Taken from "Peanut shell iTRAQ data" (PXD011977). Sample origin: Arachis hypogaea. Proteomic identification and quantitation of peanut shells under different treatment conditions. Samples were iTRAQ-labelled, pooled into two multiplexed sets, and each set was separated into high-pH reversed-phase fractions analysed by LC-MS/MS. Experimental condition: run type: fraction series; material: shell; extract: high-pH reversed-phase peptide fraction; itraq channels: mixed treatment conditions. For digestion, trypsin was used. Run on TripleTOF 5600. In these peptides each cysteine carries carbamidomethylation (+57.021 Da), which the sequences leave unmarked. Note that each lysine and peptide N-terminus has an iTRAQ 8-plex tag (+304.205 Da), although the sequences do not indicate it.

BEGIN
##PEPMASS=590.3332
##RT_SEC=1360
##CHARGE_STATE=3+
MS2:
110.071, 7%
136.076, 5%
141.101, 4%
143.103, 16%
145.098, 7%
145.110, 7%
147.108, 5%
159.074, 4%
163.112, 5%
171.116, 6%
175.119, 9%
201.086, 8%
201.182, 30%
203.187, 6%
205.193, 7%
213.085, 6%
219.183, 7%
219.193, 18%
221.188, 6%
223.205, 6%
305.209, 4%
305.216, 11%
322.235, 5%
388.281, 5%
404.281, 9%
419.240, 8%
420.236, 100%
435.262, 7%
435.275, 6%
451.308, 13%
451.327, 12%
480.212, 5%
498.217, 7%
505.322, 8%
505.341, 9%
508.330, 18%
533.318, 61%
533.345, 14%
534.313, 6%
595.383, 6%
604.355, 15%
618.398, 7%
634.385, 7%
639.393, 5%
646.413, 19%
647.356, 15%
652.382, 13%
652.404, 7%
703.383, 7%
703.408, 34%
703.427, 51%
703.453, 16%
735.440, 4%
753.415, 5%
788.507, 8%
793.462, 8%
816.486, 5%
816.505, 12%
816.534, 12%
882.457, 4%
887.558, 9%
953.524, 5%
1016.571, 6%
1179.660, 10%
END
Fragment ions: int TG = 159.07, int AE = 201.09, tag ion = 305.21, b1 = 420.24, y1 = 451.33, a2 = 505.32, y2 = 508.33, b2 = 533.32, b2 isotope = 534.31, y3 = 595.38, a3 = 618.40, y4-H2O = 634.39, b3 = 646.41, y4 = 652.38, b4 = 703.43, y5-H2O = 735.44, y5 = 753.42, a5 = 788.51, b5 = 816.51, y6 = 882.46, b6 = 887.56, y7 = 953.52, b7 = 1016.57
Proposed peptides:
- DLIGIAETGSGK 99%
Modifications: only the fixed ones
Molecular formula: C63[13C]14H133N19[15N]2O25
Precursor error: -23.4 ppm
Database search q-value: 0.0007
Neutral mass: 1767.978 Da